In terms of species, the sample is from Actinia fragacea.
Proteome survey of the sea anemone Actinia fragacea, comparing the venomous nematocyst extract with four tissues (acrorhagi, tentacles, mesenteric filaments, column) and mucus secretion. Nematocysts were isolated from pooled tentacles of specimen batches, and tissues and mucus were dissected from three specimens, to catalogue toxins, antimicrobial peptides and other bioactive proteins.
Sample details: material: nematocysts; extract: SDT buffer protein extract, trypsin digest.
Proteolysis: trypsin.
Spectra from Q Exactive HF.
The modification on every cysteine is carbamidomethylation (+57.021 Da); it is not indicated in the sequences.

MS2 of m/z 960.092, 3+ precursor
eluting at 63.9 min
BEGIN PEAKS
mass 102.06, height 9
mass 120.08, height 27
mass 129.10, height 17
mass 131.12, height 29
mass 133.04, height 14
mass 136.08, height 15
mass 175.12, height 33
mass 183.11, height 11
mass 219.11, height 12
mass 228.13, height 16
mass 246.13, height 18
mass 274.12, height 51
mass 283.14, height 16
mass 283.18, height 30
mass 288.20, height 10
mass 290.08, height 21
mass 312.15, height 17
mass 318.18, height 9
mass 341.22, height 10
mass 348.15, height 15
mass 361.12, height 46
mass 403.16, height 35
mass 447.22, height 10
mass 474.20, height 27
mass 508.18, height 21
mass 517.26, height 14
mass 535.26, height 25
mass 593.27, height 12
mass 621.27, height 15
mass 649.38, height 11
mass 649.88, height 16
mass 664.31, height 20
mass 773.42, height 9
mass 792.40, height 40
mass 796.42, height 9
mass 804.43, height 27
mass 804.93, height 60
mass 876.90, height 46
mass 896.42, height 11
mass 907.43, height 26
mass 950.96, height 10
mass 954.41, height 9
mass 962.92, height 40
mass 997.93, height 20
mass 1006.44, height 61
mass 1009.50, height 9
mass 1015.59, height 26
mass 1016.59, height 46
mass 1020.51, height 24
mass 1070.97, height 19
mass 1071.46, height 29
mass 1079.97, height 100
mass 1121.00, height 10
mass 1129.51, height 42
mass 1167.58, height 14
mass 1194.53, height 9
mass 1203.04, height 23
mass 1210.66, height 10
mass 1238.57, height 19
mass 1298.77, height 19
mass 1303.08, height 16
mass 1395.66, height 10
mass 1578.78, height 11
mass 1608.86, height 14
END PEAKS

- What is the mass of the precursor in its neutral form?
  That works out to 2877.254 Da: (m/z − 1.00728) × 3.

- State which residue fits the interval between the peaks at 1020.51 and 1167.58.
  Peak-to-peak difference 147.07; matches phenylalanine (F), residue mass 147.07.

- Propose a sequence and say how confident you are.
  LCEAFVFSGDGGNENNFLDKESCIR (very likely, 90%)

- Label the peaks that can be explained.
  102.06 imm E
120.08 imm F
133.04 imm C(cam)
175.12 y1
219.11 internal AF
246.13 a2
274.12 b2
288.20 y2
290.08 internal CE
318.18 internal AFV
348.15 internal EAF
361.12 internal CEA
403.16 b3
447.22 internal EAFV
474.20 b4
508.18 internal CEAF
535.26 y4
593.27 a5
621.27 b5
664.31 y5
792.40 y6
876.90 y15^2+
907.43 y7
954.41 precursor-NH3^3+
962.92 y17^2+
997.93 y18-NH3^2+
1006.44 y18^2+
1020.51 y8
1070.97 y19-H2O^2+
1071.46 y19-NH3^2+
1079.97 y19^2+
1121.00 y20-NH3^2+
1129.51 y20^2+
1167.58 y9
1194.53 y21-NH3^2+
1203.04 y21^2+
1238.57 y22^2+
1303.08 y23^2+
1395.66 y11

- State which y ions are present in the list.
  y1, y2, y4, y5, y6, y7, y8, y9, y11, y15, y17, y18, y19, y20, y21, y22 and y23.

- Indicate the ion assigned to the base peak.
  That's y19^2+ at m/z 1079.97, in other words the last 19 residues (FSGDGGNENNFLDKESCIR), charge 2+.